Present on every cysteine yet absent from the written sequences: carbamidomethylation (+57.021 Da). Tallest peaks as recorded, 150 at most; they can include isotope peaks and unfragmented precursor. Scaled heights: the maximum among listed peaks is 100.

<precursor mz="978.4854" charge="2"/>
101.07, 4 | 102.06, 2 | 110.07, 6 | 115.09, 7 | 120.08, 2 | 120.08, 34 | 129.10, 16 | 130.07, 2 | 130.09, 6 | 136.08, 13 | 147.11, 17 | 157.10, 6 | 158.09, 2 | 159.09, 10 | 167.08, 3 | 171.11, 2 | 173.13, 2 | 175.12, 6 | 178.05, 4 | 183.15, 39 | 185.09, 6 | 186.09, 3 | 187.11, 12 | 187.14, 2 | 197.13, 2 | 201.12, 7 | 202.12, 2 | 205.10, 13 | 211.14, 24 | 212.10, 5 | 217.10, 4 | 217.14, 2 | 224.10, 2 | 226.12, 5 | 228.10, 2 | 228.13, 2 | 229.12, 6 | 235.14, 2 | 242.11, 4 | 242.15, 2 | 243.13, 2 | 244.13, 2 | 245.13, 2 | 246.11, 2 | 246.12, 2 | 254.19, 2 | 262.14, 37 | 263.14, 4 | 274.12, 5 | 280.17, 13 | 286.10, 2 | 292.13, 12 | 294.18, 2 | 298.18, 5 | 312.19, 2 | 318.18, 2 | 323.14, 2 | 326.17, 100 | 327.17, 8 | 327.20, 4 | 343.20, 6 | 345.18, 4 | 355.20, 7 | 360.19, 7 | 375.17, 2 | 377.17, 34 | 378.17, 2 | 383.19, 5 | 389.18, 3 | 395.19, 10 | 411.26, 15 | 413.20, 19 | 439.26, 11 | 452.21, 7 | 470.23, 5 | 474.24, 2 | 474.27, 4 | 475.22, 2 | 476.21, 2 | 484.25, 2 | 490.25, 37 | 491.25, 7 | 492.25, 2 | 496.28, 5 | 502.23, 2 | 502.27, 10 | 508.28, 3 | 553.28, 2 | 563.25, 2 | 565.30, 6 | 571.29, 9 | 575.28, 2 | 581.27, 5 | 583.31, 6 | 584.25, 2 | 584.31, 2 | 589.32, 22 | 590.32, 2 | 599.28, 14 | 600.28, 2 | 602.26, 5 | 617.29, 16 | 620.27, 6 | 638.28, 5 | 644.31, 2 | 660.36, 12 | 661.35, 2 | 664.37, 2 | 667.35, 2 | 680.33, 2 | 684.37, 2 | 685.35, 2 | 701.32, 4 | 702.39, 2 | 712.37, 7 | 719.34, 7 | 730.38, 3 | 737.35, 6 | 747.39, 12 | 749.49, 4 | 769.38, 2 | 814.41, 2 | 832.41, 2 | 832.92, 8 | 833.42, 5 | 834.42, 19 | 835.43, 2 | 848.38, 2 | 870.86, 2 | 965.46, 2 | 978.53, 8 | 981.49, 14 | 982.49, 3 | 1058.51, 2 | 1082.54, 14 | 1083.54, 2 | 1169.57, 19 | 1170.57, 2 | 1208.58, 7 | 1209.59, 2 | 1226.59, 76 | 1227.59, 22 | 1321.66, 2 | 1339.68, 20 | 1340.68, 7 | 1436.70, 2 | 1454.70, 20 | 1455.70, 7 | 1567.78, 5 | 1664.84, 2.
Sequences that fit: {"FGSPLDIGSTFSSAVIDDK": 0.99}
Modified residues: none
Formula: C87H134N20O31
Monoisotopic mass: 1954.9524 Da
Precursor error: +2.0 ppm
Share of listed intensity explained: 76%
Precursor neutral mass: 1954.956 Da
Order not fixed by the main ion series: F1-G2
Assigned peaks:
147.11	y1
262.14	y2
377.17	y3
490.25	y4
589.32	y5
660.36	y6
747.39	y7
834.42	y8
981.49	y9
1082.54	y10
1169.57	y11
1226.59	y12
1339.68	y13
1454.70	y14
1567.78	y15
1664.84	y16
832.92	y16^2
205.10	b2
292.13	b3
389.18	b4
502.27	b5
617.29	b6
730.38	b7
129.10	y1-18
130.09	y1-17
244.13	y2-18
1208.58	y12-18
1321.66	y13-18
1436.70	y14-18
719.34	y14-17^2
274.12	b3-18
484.25	b5-18
599.28	b6-18
712.37	b7-18
769.38	b8-18
474.27	a5
702.39	a7
157.10	int. SP-28
167.08	int. SP-18
171.11	int. IG
183.15	int. PL-28
185.09	int. SP
201.12	int. LD-28
211.14	int. PL
224.10	int. GSP-18
228.10	int. GST-18
229.12	int. LD
242.11	int. GSP
246.11	int. GST
280.17	int. SPL-18
298.18	int. SPL
326.17	int. PLD
345.18	int. SSAV
355.20	int. GSPL
413.20	int. SPLD
439.26	int. PLDI
496.28	int. PLDIG
583.31	int. PLDIGS
120.08	immonium F
263.14	y2 13C
327.17	int. PLD 13C
378.17	y3 13C
491.25	y4 13C
584.31	int. PLDIGS 13C
590.32	y5 13C
600.28	b6-18 13C
833.42	y16^2 13C
835.43	y8 13C
982.49	y9 13C
1083.54	y10 13C
1170.57	y11 13C
1209.59	y12-18 13C
1227.59	y12 13C
1340.68	y13 13C
1455.70	y14 13C

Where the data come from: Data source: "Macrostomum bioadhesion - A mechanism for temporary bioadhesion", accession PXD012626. The origin of the sample is Macrostomum lignano. Footprint, tail tissue or PNA pull-down proteins reduced (DTT), alkylated (iodoacetamide), digested with trypsin, chymotrypsin, V8, LysC or LysN, ZipTip C18 cleanup; nano-HPLC C18 column coupled to Q Exactive. The sample: strain: DV1; material: tail tissue; extract: deglycosylated. The digestion used trypsin. Instrument: Q Exactive, HCD.